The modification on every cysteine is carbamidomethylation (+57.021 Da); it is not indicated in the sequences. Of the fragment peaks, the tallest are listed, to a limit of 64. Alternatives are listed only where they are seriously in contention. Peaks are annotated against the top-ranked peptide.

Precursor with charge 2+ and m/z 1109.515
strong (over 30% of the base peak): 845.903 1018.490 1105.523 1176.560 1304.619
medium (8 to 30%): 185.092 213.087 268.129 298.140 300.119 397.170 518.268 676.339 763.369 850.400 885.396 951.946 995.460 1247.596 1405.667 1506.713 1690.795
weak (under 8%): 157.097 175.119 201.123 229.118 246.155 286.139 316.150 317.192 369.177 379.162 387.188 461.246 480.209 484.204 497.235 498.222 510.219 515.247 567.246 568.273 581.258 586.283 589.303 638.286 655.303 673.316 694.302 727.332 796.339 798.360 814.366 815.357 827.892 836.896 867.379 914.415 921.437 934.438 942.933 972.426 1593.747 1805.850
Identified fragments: 175.12: y1 +R | 246.16: y2 +A | 317.19: y3 +A | 461.25: y5 +GS | 518.27: y6 +G | 589.30: y7 +A | 676.34: y8 +S | 763.37: y9 +S | 850.40: y10 +S | 921.44: y11 +A | 1018.49: y12 +P | 1105.52: y13 +S | 1176.56: y14 +A | 1247.60: y15 +A | 1304.62: y16 +G | 1405.67: y17 +T | 1506.71: y18 +T | 1593.75: y19 +S | 1690.80: y20 +P | 845.90: y20^2 | 951.95: y22^2 +PD | 995.46: y23^2 +S | 229.12: b2 +EV | 316.15: b3 +S | 914.42: b9 | 836.90: y20-18^2 | 942.93: y22-18^2 | 298.14: b3-18 | 510.22: b5-18 | 694.30: b7-18 | 201.12: a2 | 157.10: internal-SP-28 | 185.09: internal-SP | 213.09: internal-PD | 268.13: internal-PST-18 | 286.14: internal-PST | 300.12: internal-SPD | 387.19: internal-PSTT | 397.17: internal-SPDP | 498.22: internal-PDPST | 515.25: internal-PSTTGA
Rank 1: EVSPDPSTTGAASPASSSAGGSAAR
ID confidence: near certain
Runners-up: none
Modifications: none; Bond coverage: 21 of 24; Order taken from the database: E1-V2, P4-D5, G21-S22

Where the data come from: Sample conditions: run type: standard. These are HCD spectra. Material: synthetic peptides.